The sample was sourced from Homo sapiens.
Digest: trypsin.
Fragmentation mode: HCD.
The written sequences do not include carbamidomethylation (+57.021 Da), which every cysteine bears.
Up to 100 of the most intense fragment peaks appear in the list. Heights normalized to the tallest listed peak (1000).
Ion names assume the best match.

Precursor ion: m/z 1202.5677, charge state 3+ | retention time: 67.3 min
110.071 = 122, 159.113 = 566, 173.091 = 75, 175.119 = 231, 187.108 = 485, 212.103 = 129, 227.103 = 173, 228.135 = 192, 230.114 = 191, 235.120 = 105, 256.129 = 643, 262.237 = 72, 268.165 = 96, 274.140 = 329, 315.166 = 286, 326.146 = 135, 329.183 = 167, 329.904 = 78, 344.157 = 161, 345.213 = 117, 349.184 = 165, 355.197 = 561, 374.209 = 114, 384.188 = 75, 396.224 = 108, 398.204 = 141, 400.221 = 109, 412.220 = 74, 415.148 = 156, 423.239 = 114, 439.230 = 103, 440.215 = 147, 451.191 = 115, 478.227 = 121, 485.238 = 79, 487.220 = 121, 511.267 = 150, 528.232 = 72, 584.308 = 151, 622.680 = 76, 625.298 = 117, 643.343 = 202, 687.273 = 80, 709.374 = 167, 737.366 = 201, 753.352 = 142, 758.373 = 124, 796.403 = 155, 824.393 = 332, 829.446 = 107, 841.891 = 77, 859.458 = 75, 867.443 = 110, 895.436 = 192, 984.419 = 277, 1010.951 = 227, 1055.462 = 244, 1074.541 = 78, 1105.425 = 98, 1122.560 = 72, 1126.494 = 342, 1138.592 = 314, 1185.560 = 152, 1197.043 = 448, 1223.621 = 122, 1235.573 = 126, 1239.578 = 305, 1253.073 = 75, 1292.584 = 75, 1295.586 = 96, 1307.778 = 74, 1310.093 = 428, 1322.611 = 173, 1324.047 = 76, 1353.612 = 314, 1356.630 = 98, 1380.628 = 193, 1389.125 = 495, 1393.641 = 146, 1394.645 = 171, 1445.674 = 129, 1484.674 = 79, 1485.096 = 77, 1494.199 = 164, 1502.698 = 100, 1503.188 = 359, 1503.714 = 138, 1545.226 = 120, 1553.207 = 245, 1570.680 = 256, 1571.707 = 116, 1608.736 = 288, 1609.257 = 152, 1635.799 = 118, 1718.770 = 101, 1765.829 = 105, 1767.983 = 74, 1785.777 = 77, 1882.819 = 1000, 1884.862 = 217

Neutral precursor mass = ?
By the relation M = (m/z − 1.00728) × 3, M is 3604.681 Da.

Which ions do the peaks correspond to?
110.071 → Imm-H
159.113 → a2
175.119 → y1
187.108 → b2
212.103 → internal QT-H2O
227.103 → internal PE
228.135 → internal VQ
230.114 → internal QT
235.120 → internal HP
256.129 → b3-H2O
274.140 → b3
315.166 → internal SVQ
326.146 → internal QTN-H2O
329.183 → internal VQT
344.157 → internal QTN
349.184 → y3
355.197 → b4-H2O
374.209 → internal PYL
400.221 → internal TNLA
478.227 → y4
487.220 → internal PEPY
511.267 → internal PYLH
528.232 → y9^2+
584.308 → b6-H2O
625.298 → y5
737.366 → internal PEPYLH
753.352 → y6
824.393 → y7
829.446 → b8
984.419 → y8
1055.462 → y9
1126.494 → y10
1197.043 → y21^2+
1239.578 → y11
1310.093 → y23^2+
1353.612 → y24^2+
1380.628 → y25-NH3^2+
1389.125 → y25^2+
1445.674 → y26^2+
1502.698 → y27^2+
1553.207 → y28^2+
1570.680 → y14
1608.736 → y29-NH3^2+
1785.777 → y16
1882.819 → y17

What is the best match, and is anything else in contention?
1. SVSVQTNLASPEPYLHPSQSEDLAACAQFESSR	0.99

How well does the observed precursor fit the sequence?
Referenced to the computed m/z of 1202.5653, the error is +2.0 ppm.